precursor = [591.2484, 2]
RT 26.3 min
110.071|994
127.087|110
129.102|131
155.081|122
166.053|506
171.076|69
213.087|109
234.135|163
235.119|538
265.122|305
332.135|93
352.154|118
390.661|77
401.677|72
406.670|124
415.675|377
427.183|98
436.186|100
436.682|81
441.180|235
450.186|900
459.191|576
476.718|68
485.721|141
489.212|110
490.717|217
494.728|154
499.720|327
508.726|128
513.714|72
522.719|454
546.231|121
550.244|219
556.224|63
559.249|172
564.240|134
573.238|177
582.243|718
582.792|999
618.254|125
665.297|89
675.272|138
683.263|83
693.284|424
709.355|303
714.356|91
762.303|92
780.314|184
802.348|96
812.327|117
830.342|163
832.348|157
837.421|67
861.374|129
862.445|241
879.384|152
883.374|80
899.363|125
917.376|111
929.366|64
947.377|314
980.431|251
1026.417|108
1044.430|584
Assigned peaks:
166.053  y1+ +M[Oxidation]
265.122  y2+ +V
352.154  y3+ +S
489.212  y4+ +H
618.254  y5+ +E
832.348  y7+ +VD
947.377  y8+ +D
1044.430  y9+ +P
522.719  y9++
235.119  b2+ +HP
564.240  b5+ +DVD
693.284  b6+ +E
830.342  b7+ +H
415.675  b7++
917.376  b8+ +S
459.191  b8++
508.726  b9++ +V
883.374  y8-CH4SO+
929.366  y8-H2O+
980.431  y9-CH4SO+
1026.417  y9-H2O+
490.717  y9-CH4SO++
513.714  y9-H2O++
332.135  b3-H2O+
546.231  b5-H2O+
675.272  b6-H2O+
812.327  b7-H2O+
406.670  b7-H2O++
899.363  b8-H2O+
450.186  b8-H2O++
499.720  b9-H2O++
802.348  a7+
559.249  prec-CH4SO++
582.243  prec-H2O++
213.087  internal PD
427.183  internal PDVD
556.224  internal PDVDE
110.071  H immonium
Match: HPDVDEHSVM[Oxidation]
Confidence: secure, 99%
PTMs: oxidation on M10
Calculated monoisotopic mass: 1180.4819 Da
Error: +0.3 ppm
Source protein: Filamin-B (FLNB, O75369)
Location: 222-231
Taxon: Homo sapiens
Measured neutral mass: 1180.482 Da
Stretches of unproven order: V4-D5

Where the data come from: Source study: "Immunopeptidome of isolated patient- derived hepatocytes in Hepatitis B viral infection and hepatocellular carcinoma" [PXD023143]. Organism: Homo sapiens. Digestion protocol: none (no protease). Which instrument and fragmentation? Orbitrap Fusion Lumos and HCD.